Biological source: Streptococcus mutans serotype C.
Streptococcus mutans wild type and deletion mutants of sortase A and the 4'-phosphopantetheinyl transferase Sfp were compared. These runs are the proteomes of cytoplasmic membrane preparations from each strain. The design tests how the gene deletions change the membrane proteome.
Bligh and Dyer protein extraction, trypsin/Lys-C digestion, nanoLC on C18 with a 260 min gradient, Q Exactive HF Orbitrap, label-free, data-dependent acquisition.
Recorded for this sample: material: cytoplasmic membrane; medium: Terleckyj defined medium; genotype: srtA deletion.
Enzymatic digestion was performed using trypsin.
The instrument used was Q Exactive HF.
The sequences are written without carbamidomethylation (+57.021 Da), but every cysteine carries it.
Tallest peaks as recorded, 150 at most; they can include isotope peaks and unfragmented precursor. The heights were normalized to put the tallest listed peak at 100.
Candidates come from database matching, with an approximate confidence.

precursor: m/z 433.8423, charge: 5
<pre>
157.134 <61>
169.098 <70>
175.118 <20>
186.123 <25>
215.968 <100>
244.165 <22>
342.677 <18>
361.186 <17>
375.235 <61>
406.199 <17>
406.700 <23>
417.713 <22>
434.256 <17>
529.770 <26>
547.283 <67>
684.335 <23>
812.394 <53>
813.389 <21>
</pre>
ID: IAPALKDGKNVFVGAHGN(deam)SIR [90%]
Monoisotopic mass: 2164.1753 Da
Mass error: -0.1 ppm
Bonds covered: 6 of 20
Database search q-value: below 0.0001
Taxon: Streptococcus mutans
Residues whose order the peaks leave open: I1-V11, F12-V13, G14-A15, G17-N18, S19-I20
Marked peaks: 157.13 -> a2 | 169.10 -> AP internal | 175.12 -> y1 | 186.12 -> GK internal | 342.68 -> y6++ | 361.19 -> NVF internal | 375.24 -> y3 | 406.70 -> y8++ | 529.77 -> y10++ | 547.28 -> y5 | 684.34 -> y6 | 812.39 -> y8